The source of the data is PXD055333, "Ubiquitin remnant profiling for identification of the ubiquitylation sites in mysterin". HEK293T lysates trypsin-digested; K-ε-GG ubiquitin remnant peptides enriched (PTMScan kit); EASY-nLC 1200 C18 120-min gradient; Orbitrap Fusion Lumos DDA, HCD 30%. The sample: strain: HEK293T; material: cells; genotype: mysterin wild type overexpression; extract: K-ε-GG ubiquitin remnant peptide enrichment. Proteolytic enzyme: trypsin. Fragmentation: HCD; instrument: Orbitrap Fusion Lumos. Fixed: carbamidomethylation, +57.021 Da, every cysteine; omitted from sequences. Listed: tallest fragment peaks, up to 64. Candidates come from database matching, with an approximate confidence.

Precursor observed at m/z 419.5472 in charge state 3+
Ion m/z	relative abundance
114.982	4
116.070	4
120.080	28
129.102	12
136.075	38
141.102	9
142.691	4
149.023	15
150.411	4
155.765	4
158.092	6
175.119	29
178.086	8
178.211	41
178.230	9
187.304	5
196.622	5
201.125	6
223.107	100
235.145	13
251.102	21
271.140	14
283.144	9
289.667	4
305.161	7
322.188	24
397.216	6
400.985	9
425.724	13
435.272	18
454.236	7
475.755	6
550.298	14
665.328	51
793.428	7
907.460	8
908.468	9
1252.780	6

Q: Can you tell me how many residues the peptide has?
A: 9 residues in total.

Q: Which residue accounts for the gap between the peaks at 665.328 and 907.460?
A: A residue mass of 242.138, that of lysine (K) with a diglycine remnant of ubiquitin, matches the observed gap of 242.132.

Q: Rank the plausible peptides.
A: SYVK[GG]DDIFR
Match confidence: 99%

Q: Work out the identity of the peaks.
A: 120.08 [immonium F], 136.08 [immonium Y], 158.09 [y1-NH3], 175.12 [y1], 223.11 [a2], 251.10 [b2], 305.16 [y2-NH3], 322.19 [y2], 435.27 [y3], 454.24 [y6 2+], 550.30 [y4], 665.33 [y5], 907.46 [y6], 908.47 [y6 M+1]

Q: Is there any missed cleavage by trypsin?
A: No site was missed.

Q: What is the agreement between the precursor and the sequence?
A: +0.1 ppm, based on a calculated m/z of 419.5472.

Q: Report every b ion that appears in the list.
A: b2.

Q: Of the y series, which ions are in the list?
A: y1, y2, y3, y4, y5 and y6.